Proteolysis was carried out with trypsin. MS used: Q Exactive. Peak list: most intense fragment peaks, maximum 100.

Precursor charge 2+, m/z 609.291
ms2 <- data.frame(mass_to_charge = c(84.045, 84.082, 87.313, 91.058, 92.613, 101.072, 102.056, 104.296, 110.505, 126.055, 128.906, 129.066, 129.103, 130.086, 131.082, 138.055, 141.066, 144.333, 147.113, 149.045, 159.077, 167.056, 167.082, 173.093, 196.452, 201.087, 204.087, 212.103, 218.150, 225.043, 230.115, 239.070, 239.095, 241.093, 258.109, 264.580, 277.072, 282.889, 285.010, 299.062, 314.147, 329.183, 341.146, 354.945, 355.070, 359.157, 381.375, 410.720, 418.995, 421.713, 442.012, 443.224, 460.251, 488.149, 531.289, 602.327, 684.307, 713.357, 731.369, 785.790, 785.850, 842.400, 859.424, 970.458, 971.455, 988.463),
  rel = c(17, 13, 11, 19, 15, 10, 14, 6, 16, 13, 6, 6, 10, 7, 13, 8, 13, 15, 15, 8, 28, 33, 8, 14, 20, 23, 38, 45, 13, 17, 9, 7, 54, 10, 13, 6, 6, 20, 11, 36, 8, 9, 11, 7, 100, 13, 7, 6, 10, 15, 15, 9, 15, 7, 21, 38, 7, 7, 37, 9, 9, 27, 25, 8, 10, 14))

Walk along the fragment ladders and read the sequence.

The neutral mass of the precursor (m/z 609.291, 2+) is 1216.567 Da.

y ions, from the C-terminus, starting at water plus a proton (19.018):
y1 147.113: +128.095 = K
y2 218.150: +71.037 = A
y4 460.251: +242.101 = a gap that fits N + Q (order open)
y5 531.289: +71.038 = A
y6 602.327: +71.038 = A
y7 731.369: +129.042 = E
y8 859.424: +128.055 = Q
y9 988.463: +129.039 = E
Subtracting the last y ion from MH+: 229.11 = a gap that fits Q + T (order open)

b series from the N-terminal end, starting value H+ (1.007):
b2 159.077: +158.070 = a gap that fits A + S, or G + T (order open)
b3 230.115: +71.038 = A
b4 359.157: +129.042 = E

Reading, N- to C-terminus: (158.070 Da)AEQEAA(242.101 Da)AK (unresolved stretches are given as masses).

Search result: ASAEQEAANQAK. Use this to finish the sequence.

158.070 = AS (calculated 158.069)
242.101 = NQ (calculated 242.102)
Whole peptide: calculated 1216.568 Da, measured 1216.567.

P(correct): 0.99
Peak identities: 212.103 (b3-H2O+), 602.327 (y6+), 731.369 (y7+), 159.077 (b2+), 842.400 (y8-NH3+), 859.424 (y8+), 531.289 (y5+), 84.045 (immonium E-H2O), 460.251 (y4+), 147.113 (y1+), 988.463 (y9+), 102.056 (immonium E), 218.150 (y2+), 131.082 (a2+), 84.082 (immonium K-NH3), 141.066 (b2-H2O+), 359.157 (b4+), 341.146 (b4-H2O+), 101.072 (immonium Q), 129.103 (y1-H2O+), 971.455 (y9-H2O+ iso1), 230.115 (b3+), 329.183 (y3-NH3+), 443.224 (y4-NH3+), 970.458 (y9-H2O+), 314.147 (internal ANQ), 713.357 (y7-H2O+), 130.086 (y1-NH3+)